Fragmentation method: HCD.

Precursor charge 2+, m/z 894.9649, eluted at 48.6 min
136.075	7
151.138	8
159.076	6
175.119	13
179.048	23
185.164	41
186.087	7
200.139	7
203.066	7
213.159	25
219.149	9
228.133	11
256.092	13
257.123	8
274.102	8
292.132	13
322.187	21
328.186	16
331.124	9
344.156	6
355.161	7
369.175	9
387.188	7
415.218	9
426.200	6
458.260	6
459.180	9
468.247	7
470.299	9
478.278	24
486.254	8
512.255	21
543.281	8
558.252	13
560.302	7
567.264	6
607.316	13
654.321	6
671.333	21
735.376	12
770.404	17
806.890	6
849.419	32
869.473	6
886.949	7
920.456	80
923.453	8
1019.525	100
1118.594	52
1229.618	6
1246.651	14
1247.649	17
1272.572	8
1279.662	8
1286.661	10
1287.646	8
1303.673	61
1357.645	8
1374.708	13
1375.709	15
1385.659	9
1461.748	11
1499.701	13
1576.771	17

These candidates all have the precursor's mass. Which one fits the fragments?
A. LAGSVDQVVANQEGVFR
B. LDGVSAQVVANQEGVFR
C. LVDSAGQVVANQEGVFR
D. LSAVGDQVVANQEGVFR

(C)
Count the b and y ions that match: 14 for A, 14 for B, 22 for C and 14 for D.

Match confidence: secure, 99%
Marked peaks: y9 (1019.525); y8 (920.456); y12 (1303.673); y10 (1118.594); a2 (185.164); y7 (849.419); b2 (213.159); y4 (478.278); b7 (671.333); y2 (322.187); y15 (1576.771); b8 (770.404); y11 isotope (1247.649); b3 (328.186); y13 isotope (1375.709); y11 (1246.651); y5 (607.316); internal-DSA-H2O (256.092); y13 (1374.708); y1 (175.119); y6 (735.376); y14 (1461.748); internal-QV (228.133); b4 (415.218); internal-DSAG (331.124); internal-AGQ (257.123); internal-DSA (274.102); b5 (486.254); b6 (543.281); internal-GQ (186.087); b5-H2O (468.247); internal-DS (203.066); internal-QV-CO (200.139); internal-SAGQ (344.156); b9 (869.473); a5 (458.260); y11-NH3 (1229.618); internal-SA (159.076)